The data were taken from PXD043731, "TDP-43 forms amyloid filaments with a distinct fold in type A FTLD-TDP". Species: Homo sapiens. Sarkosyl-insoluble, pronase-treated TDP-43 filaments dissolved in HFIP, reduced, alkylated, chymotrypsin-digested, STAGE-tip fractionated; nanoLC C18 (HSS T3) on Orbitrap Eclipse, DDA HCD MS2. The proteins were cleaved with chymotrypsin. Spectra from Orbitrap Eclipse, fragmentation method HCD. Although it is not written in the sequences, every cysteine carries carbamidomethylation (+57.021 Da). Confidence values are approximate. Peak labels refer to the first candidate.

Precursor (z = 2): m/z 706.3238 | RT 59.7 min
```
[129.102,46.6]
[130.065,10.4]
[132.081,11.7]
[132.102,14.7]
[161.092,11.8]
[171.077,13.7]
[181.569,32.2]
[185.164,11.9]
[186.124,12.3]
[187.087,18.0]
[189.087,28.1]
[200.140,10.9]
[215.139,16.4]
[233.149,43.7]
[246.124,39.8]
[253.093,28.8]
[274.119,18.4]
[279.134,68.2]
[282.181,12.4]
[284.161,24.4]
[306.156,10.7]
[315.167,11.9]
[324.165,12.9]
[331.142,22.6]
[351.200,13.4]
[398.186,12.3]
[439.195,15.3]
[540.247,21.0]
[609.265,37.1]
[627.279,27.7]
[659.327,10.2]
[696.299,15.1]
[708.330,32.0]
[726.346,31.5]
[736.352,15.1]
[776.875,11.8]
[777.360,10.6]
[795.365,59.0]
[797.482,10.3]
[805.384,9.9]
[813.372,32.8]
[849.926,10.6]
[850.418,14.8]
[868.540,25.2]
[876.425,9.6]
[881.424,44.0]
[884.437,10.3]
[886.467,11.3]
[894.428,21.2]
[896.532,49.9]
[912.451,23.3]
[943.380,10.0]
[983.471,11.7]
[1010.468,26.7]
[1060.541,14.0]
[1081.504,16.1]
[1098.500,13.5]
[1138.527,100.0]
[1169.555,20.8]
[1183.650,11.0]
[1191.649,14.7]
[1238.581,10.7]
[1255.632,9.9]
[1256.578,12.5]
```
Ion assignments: 540.247 y5; 881.424 y8; 1010.468 y9; 1081.504 y10; 1138.527 y11; 274.119 b2; 331.142 b3; 246.124 a2
ID: SWGAEGQRPGFGY, probability 0.90
Modifications: none
Elemental formula: C64H86N18O19
Error: +1.0 ppm
Share of listed intensity explained: 21%
Backbone bonds with an ion: 5 of 12
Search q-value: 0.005
From protein: Myelin basic protein (MBP, P02686)
Residues: 249-261
Taxon: Homo sapiens
Residues whose order the peaks leave open: S1-W2, G6-R8, P9-Y13
Another precursor seems to contribute: VSHDSTVSVADASKSVQVSTL/3 at m/z 706.36, with 132.102 y1; 233.149 y2; 324.165 b3; 439.195 b4; 726.346 b7; 813.372 b8; 1098.500 b11; 1256.578 b13